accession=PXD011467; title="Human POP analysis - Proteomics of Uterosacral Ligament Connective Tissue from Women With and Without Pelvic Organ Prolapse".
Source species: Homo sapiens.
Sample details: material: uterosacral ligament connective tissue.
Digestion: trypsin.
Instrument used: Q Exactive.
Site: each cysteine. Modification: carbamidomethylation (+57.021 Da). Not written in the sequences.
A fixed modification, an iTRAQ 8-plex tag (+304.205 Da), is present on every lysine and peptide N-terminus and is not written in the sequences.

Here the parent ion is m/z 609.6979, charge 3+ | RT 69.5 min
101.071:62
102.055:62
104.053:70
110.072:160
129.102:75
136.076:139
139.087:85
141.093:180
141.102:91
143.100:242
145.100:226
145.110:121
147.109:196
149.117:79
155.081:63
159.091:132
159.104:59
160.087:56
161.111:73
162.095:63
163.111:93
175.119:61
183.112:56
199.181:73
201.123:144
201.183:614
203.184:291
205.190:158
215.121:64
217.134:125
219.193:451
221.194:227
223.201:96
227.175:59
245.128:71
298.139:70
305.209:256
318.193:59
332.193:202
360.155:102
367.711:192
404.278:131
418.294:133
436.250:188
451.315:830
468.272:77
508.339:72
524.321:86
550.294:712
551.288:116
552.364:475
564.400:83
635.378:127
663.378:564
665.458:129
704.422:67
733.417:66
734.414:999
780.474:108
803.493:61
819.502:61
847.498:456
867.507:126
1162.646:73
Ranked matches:
  MNIALLSDLTK (99%)
Modifications: only the fixed ones
Monoisotopic mass: 1826.0797 Da
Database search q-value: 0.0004
Protein match: Thioredoxin-dependent peroxide reductase, mitochondrial (PRDX3, P30048)
Protein positions: 156-166
Observed mass: 1826.072 Da
Peptide ends: one end was not made by the enzyme
Explained peaks: y1 451.315, y2 552.364, y4 780.474, y5 867.507, b1 436.250, b2 550.294, b3 663.378, b4 734.414, b5 847.498, b8 1162.646, a3 635.378, a5 819.502, int(LS-H2O) 183.112, int(LL-CO) 199.181, int(LS) 201.123, int(LL) 227.175, immonium M 104.053, intact tag 305.209